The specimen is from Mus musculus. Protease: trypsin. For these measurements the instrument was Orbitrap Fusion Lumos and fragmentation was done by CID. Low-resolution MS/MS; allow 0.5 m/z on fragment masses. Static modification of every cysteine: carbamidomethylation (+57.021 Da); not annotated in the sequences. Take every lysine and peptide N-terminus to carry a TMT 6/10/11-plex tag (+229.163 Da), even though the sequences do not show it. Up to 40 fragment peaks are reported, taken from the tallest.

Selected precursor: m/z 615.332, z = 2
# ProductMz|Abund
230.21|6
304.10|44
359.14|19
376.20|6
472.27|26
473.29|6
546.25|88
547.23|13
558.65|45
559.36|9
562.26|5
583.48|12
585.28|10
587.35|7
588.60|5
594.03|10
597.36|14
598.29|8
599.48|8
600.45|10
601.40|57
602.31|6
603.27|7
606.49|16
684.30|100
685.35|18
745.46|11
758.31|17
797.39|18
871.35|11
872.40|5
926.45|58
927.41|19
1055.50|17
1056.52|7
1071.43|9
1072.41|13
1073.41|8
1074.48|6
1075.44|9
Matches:
1. ELPN(deam)IEER (confidence 99%)
Modified residues: deamidation on N4
Formula: C50[13C]4H89N12[15N]O19
Share of listed intensity explained: 63%
Backbone bonds with an ion: 6 of 7
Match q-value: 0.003
Source protein: Collagen alpha-3(VI) chain (Col6a3, E9PWQ3)
Taxon: Mus musculus
Observed mass: 1228.649 Da
Ions assigned: 304.10 is y2, 359.14 is b1, 472.27 is b2, 473.29 is b2 isotope, 546.25 is y4, 547.23 is y4 isotope, 606.49 is p-H2O++, 684.30 is b4, 685.35 is b4 isotope, 758.31 is y6, 797.39 is b5, 871.35 is y7, 872.40 is y7 isotope, 926.45 is b6, 927.41 is b6 isotope, 1055.50 is b7, 1056.52 is b7 isotope